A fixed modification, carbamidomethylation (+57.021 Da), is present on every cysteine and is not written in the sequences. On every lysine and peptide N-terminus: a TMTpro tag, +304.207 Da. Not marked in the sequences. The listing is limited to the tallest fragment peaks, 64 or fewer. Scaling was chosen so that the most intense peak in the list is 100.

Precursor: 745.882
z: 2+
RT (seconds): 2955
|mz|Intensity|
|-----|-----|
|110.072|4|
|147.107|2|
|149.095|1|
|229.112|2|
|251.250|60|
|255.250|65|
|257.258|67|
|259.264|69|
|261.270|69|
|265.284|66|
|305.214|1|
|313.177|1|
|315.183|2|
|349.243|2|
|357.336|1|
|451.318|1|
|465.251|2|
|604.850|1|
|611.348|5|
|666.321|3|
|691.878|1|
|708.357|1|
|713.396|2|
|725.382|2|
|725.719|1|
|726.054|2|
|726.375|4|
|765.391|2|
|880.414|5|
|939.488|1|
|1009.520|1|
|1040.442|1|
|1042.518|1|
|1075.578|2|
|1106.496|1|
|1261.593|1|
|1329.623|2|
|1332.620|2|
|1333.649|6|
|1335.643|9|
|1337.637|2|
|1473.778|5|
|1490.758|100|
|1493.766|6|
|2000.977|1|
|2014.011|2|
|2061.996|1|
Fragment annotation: 451.318 y1+ +K, 611.348 y2+ +C, 726.375 y3+ +D, 939.488 y5+ +NV, 465.251 b1+ +C, 666.321 b3+ +SN, 765.391 b4+ +V, 880.414 b5+ +D, 1040.442 b6+ +C, 708.357 y3-H2O+, 1490.758 p+, 305.214 intact tag
Best match: CSNVDCK
Reliability: very likely, 90%
Mods: only the fixed ones
Cleavages seen: 6 of 6
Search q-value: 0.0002

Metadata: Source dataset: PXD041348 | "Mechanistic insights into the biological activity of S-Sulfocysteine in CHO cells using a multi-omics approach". Organism of origin: Cricetulus griseus. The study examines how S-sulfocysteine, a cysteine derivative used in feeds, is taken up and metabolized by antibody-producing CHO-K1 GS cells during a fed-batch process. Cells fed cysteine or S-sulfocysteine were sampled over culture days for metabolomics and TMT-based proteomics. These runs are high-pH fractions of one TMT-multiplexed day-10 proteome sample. Protein digestion was performed with trypsin. Instrument of acquisition: timsTOF Pro.